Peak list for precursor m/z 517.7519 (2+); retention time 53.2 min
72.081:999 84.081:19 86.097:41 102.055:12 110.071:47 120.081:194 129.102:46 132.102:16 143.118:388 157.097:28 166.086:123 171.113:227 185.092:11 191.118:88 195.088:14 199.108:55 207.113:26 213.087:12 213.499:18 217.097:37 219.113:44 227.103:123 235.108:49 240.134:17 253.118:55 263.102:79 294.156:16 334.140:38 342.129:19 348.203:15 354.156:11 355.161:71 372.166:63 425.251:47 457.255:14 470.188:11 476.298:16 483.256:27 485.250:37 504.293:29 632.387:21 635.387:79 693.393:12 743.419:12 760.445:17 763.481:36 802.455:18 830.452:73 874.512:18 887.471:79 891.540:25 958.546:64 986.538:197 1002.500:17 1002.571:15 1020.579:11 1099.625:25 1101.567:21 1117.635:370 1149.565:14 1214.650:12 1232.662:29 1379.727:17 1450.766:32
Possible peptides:
1) FSHIPEASF - confident, 99%
Chemical formula: C49H67N11O14 | Theoretical neutral mass: 1033.4869 Da | Backbone bonds with an ion: 5 of 8 | Precursor neutral mass: 1033.489 Da | Order taken from the database: F1-S2, P5-A7
Peaks accounted for:
72.081 999 unknown
84.081 19 unknown
86.097 41 immonium L/I
102.055 12 immonium E
110.071 47 immonium H
120.081 194 immonium F
129.102 46 unknown
132.102 16 unknown
143.118 388 unknown
157.097 28 unknown
166.086 123 y1
171.113 227 unknown
185.092 11 unknown
191.118 88 unknown
195.088 14 unknown
199.108 55 unknown
207.113 26 a2
213.087 12 unknown
213.499 18 unknown
217.097 37 b2-H2O
219.113 44 unknown
227.103 123 unknown
235.108 49 b2
240.134 17 unknown
253.118 55 y2
263.102 79 unknown
294.156 16 unknown
334.140 38 unknown
342.129 19 unknown
348.203 15 unknown
354.156 11 b3-H2O
355.161 71 unknown
372.166 63 b3
425.251 47 unknown
457.255 14 a4
470.188 11 unknown
476.298 16 unknown
483.256 27 unknown
485.250 37 b4
504.293 29 unknown
632.387 21 unknown
635.387 79 unknown
693.393 12 unknown
743.419 12 unknown
760.445 17 unknown
763.481 36 unknown
802.455 18 unknown
830.452 73 unknown
874.512 18 unknown
887.471 79 unknown
891.540 25 unknown
958.546 64 unknown
986.538 197 unknown
1002.500 17 unknown
1002.571 15 unknown
1020.579 11 unknown
1099.625 25 unknown
1101.567 21 unknown
1117.635 370 unknown
1149.565 14 unknown
1214.650 12 unknown
1232.662 29 unknown
1379.727 17 unknown
1450.766 32 unknown

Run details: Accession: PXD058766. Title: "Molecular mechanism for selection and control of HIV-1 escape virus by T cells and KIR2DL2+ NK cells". Species in the dataset: Homo sapiens and Human immunodeficiency virus 1. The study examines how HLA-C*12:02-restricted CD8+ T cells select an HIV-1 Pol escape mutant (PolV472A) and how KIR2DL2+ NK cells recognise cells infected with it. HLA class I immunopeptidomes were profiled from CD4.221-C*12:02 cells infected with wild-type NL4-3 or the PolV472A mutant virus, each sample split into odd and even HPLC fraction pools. Experimental condition: strain: CD4.221-C*12:02; material: B lymphoblastoid cells; treatment: HIV-1 NL4-3 PolV472A infection; genotype: virus Pol V472A mutant; time: 3 days post infection; extract: HLA class I peptides (W6/32 immunoprecipitation); fraction: odd fraction pool. The peptides were analyzed without enzymatic digestion. Mass spectrometer used: Q Exactive HF.